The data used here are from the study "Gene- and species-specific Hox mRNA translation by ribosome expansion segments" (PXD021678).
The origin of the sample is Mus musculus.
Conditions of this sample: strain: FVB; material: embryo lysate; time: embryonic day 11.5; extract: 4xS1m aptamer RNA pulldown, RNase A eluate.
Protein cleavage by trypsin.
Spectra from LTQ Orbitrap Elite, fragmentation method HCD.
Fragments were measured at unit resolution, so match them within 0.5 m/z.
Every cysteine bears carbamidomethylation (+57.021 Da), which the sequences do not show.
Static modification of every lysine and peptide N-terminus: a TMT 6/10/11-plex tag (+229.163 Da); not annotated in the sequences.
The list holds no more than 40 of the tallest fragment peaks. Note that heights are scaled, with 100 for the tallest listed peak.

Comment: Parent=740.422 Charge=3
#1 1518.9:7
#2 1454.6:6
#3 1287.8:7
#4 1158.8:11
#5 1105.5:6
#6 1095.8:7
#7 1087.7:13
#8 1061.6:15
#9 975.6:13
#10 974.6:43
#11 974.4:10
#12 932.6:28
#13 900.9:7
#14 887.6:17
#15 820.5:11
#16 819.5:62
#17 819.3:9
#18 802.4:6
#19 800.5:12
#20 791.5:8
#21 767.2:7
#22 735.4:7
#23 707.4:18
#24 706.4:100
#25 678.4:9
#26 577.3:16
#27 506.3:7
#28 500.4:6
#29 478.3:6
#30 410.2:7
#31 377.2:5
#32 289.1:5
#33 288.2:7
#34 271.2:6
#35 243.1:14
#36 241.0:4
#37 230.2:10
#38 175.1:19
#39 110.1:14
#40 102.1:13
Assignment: FEAEILEAISSNSVVIIR, 0.99
Modifications: only the fixed ones; Calculated monoisotopic mass: 2218.2412 Da; Explained intensity: 78%; Bond coverage: 14 of 17; Protein match: ATP-dependent RNA helicase A (Dhx9, O70133); Position in protein: 395-412; Organism: Mus musculus; Observed mass: 2218.244 Da
Ions assigned: 175.1 y(1), 271.2 y(2)-17, 288.2 y(2), 377.2 b(1), 410.2 b(5)(2+), 478.3 a(2), 500.4 y(4), 506.3 b(2), 577.3 b(3), 678.4 a(4), 706.4 b(4), 707.4 b(4) 13C, 791.5 a(5), 800.5 y(7), 819.5 b(5), 820.5 b(5) 13C, 887.6 y(8), 900.9 b(15)-18(2+), 932.6 b(6), 974.6 y(9), 975.6 y(9) 13C, 1061.6 b(7), 1087.7 y(10), 1158.8 y(11), 1287.8 y(12)